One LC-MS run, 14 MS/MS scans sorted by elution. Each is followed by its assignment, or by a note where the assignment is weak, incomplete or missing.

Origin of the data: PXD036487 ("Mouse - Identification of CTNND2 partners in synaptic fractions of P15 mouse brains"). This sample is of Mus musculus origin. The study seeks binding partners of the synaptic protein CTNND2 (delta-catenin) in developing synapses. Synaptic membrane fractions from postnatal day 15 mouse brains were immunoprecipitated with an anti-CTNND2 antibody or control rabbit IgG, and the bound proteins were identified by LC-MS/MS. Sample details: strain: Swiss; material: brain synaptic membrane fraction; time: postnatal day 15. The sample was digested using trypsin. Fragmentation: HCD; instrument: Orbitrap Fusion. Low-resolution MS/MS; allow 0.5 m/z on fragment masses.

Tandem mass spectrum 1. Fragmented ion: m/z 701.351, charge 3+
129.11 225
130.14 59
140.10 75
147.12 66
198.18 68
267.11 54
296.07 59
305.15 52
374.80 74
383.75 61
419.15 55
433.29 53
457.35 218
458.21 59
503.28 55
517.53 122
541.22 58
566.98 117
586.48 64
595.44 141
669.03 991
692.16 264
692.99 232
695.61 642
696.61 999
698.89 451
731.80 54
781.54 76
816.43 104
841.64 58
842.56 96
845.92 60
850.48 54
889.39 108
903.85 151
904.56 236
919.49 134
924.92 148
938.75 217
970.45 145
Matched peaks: -
ID: none found

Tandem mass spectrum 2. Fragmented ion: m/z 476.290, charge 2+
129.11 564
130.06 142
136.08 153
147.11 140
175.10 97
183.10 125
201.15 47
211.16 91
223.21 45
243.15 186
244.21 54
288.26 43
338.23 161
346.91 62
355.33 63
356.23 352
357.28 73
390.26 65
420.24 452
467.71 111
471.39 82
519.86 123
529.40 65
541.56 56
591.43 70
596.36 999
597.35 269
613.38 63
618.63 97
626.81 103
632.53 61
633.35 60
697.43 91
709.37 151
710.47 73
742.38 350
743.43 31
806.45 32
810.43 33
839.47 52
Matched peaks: 175.10: y1, 288.26: y2, 596.36: y5, 709.37: y6, 355.33: y6^2, 243.15: b3, 356.23: b4, 338.23: b4-H2O, 357.28: b4+i, 597.35: y5+i, 710.47: y6+i
ID: GGKIPNPIR
Reliability: likely

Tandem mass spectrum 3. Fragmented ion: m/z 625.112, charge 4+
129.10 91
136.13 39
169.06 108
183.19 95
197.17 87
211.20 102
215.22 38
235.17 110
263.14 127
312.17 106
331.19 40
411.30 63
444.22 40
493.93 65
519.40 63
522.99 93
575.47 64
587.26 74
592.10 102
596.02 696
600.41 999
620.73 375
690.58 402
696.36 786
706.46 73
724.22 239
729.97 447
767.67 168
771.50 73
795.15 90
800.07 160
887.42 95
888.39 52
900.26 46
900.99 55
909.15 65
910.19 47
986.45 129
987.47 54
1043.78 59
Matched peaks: 575.47: y9^2, 696.36: y11^2, 197.17: b2, 411.30: b4, 263.14: b5^2, 690.58: y18-H2O^3, 169.06: a2, 620.73: p-H2O^4, 136.13: Imm-Y
ID: VPLTNAVLAVKEINVNINEYKR
Reliability: unlikely

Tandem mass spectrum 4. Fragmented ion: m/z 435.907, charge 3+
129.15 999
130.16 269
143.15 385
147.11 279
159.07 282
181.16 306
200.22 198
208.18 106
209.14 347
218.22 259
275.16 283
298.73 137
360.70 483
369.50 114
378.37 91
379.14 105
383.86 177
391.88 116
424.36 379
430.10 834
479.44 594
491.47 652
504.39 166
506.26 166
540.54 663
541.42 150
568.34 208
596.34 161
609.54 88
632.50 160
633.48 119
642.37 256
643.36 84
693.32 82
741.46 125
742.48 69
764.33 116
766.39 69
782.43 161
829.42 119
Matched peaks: 218.22: y2, 596.34: y5, 298.73: y5^2, 782.43: y6, 391.88: y6^2, 491.47: y8^2, 540.54: y9^2, 424.36: b7^2, 200.22: y2-H2O, 208.18: b2-H2O, 209.14: b2-NH3, 379.14: b4-NH3, 506.26: b5-H2O, 829.42: b7-H2O, 479.44: b8-H2O^2, 430.10: p-H2O^3, 159.07: Imm-W
ID: QPVAQWHQLKA
Reliability: probable
Monoisotopic mass: 1304.6990 Da; Share of listed intensity explained: 51%; Backbone bonds with an ion: 6 of 10; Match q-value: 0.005; Protein match: Synaptotagmin-7 (Syt7, Q9R0N7); Residues: 393-403

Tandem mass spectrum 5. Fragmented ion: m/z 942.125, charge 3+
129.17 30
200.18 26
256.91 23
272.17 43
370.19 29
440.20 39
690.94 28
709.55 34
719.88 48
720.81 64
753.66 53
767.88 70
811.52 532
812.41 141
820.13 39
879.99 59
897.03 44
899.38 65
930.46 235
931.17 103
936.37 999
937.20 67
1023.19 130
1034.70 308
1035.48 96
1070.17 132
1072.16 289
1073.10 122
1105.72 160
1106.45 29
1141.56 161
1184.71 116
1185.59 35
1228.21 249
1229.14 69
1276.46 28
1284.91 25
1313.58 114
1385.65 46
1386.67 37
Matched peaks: 767.88: y14^2, 1034.70: y19^2, 1070.17: y20^2, 1105.72: y21^2, 1184.71: y23^2, 1228.21: y24^2, 1284.91: y25^2, 1313.58: y26^2, 200.18: b2, 370.19: b4, 440.20: b5-NH3, 1023.19: b21-H2O^2, 936.37: p-H2O^3
ID: QAGLSSAAAPFSSDSPRPTHPSPQSSTR
Reliability: probable
Monoisotopic mass: 2823.3536 Da; Share of listed intensity explained: 49%; Backbone bonds with an ion: 8 of 27; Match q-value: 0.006; Protein match: Calmodulin-regulated spectrin-associated protein 2 (Camsap2, Q8C1B1); Residues: 922-949

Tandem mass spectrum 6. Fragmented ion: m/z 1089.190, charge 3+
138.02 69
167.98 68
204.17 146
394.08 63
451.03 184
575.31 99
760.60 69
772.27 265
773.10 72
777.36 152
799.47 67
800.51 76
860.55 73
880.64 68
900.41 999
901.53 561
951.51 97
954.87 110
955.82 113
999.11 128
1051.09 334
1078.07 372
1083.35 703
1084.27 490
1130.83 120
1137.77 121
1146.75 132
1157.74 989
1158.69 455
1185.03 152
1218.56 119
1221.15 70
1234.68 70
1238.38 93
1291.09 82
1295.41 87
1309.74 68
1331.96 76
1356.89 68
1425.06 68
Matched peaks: -
ID: unidentified

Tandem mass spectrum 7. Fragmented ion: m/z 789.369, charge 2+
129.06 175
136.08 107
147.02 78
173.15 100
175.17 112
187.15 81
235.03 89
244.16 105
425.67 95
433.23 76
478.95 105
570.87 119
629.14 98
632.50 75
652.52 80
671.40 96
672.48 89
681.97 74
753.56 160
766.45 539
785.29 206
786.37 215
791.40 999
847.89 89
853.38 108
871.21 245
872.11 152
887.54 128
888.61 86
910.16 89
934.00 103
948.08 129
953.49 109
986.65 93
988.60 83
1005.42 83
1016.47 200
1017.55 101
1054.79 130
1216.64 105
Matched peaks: -
ID: no peptide assigned

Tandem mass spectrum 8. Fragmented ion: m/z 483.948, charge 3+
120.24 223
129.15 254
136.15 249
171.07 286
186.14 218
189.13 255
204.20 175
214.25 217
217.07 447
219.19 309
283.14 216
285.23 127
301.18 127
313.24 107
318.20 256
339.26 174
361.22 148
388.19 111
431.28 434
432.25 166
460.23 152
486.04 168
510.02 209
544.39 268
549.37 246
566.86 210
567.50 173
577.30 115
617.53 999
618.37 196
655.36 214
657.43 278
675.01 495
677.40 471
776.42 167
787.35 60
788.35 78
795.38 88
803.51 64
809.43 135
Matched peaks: 431.28: y3, 544.39: y4, 186.14: b2, 214.25: b4^2, 285.23: y2-H2O, 567.50: y9-H2O^2, 432.25: y3+i
ID: KGLQHKVDLQQR
Reliability: unlikely
Also possible: TIGDFLKMQLRK, unlikely
More than one sequence is compatible with the scan.

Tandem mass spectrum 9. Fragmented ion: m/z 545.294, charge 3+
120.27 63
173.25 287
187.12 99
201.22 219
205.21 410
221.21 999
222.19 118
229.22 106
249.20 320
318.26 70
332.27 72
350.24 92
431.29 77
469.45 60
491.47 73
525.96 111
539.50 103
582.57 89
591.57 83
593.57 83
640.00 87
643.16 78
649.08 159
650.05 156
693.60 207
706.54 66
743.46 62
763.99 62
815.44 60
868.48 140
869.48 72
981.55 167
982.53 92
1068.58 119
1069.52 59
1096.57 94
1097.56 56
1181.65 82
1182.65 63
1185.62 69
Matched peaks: -
ID: unassigned

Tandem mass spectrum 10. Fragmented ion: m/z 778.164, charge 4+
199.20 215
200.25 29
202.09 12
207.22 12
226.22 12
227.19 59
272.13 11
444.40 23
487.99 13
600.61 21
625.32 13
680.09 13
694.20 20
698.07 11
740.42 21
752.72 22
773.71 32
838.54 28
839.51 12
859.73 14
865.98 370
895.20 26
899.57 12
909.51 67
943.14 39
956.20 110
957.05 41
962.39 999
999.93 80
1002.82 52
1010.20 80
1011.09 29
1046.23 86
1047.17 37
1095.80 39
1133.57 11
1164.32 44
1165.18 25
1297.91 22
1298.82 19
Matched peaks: 444.40: y7^2, 1002.82: y16^2, 1046.23: y17^2, 1095.80: y18^2, 1164.32: y19^2, 1297.91: y22^2, 943.14: y24^3, 227.19: b2, 199.20: a2, 956.20: y25-H2O^3 or y25-NH3^3, 773.71: p-H2O^4
ID: LIGTMPGIHVSPEQQQQQLHSLREQVR
Reliability: probable
Monoisotopic mass: 3108.6251 Da; Share of listed intensity explained: 26%; Backbone bonds with an ion: 8 of 26; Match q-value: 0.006; Protein match: Mediator of RNA polymerase II transcription subunit 9 (Med9, Q8VCS6); Residues: 96-122

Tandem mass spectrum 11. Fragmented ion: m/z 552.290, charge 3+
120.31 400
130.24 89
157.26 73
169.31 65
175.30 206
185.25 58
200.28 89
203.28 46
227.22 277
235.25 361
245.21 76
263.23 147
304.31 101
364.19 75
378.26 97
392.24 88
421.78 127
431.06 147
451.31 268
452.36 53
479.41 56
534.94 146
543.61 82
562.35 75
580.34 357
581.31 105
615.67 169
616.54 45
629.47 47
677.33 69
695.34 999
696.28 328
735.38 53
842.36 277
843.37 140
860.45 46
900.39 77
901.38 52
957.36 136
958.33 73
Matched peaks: -
ID: unidentified

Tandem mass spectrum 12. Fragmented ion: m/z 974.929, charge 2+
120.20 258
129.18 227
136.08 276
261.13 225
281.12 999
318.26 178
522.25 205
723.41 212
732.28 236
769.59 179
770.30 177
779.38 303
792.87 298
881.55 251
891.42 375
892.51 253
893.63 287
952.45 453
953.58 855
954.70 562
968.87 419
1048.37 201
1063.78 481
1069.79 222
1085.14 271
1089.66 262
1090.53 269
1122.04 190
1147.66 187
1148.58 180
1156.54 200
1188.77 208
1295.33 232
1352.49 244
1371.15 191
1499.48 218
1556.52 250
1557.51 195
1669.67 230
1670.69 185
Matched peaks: -
ID: unknown

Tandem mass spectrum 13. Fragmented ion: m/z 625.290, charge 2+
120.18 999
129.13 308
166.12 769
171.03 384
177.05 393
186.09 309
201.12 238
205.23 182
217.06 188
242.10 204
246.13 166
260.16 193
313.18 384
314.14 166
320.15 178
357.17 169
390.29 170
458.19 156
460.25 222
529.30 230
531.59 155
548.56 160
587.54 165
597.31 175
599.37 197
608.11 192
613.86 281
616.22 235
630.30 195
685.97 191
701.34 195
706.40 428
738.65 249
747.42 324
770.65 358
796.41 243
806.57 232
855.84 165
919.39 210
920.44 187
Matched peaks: 166.12: y1, 616.22: y5, 242.10: b3, 460.25: b5, 529.30: b6-H2O, 313.18: y2 or b4, 919.39: b10-H2O or y8-H2O, 120.18: Imm-F
ID: LAGAFSSDTSFF
Reliability: likely

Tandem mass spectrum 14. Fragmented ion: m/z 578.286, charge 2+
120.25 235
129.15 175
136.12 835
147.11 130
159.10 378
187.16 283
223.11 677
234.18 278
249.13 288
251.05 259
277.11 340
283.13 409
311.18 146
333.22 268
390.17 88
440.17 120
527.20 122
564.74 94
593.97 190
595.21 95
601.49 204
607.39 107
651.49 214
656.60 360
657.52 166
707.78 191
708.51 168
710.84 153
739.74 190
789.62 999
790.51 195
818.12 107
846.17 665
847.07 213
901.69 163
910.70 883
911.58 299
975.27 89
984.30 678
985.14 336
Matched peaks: 147.11: y1, 234.18: y2, 910.70: y8, 159.10: b2, 129.15: y1-H2O, 136.12: Imm-Y, 911.58: y8+i
ID: SASQGKAYESK
Reliability: possible
Also possible: SSSRSSSRSSK, unlikely
More than one sequence is compatible with the scan.